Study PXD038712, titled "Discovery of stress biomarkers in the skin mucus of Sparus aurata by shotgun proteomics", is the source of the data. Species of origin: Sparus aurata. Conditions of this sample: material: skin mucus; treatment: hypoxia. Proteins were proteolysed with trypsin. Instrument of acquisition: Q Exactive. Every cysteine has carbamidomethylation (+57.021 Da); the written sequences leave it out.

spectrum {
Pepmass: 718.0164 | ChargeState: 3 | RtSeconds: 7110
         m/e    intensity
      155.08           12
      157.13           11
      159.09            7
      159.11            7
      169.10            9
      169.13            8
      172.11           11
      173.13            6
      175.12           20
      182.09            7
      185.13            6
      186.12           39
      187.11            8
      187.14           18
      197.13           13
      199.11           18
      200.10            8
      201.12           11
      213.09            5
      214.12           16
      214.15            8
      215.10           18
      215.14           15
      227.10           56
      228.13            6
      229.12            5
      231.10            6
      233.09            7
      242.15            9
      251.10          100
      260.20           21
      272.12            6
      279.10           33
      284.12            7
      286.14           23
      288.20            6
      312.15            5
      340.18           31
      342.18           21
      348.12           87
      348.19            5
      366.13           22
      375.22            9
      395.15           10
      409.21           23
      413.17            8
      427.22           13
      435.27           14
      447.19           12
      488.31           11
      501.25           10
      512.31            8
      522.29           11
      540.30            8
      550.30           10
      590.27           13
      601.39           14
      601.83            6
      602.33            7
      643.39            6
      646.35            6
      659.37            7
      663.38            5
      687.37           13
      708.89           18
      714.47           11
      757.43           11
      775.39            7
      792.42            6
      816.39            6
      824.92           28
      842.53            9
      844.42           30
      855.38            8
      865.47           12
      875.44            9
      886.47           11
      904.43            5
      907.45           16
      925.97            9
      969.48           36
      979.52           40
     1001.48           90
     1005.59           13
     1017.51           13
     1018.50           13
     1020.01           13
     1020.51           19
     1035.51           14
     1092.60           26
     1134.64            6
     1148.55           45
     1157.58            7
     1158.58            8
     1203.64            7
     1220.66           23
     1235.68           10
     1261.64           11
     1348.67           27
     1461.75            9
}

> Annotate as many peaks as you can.
646.35 = y(6), 775.39 = y(7), 904.43 = y(8), 1001.48 = y(9), 501.25 = y(9)++, 1148.55 = y(10), 1261.64 = y(11), 1348.67 = y(12), 1461.75 = y(13), 844.42 = y(15)++, 279.10 = b(2), 366.13 = b(3), 348.12 = b(3)-H2O, 447.19 = b(4)-H2O, 251.10 = a(2), 340.18 = int. PEI, 348.19 = int. SLF, 427.22 = int. PEIS, 540.30 = int. PEISL, 687.37 = int. PEISLF

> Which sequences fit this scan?
DYSVPEISLFPEENAEGKK (almost certain)

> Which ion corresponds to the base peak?
m/z 251.10 is labelled a(2), which refers to the first 2 residues (DY), charge 1+, minus CO.

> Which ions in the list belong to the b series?
b2 and b3.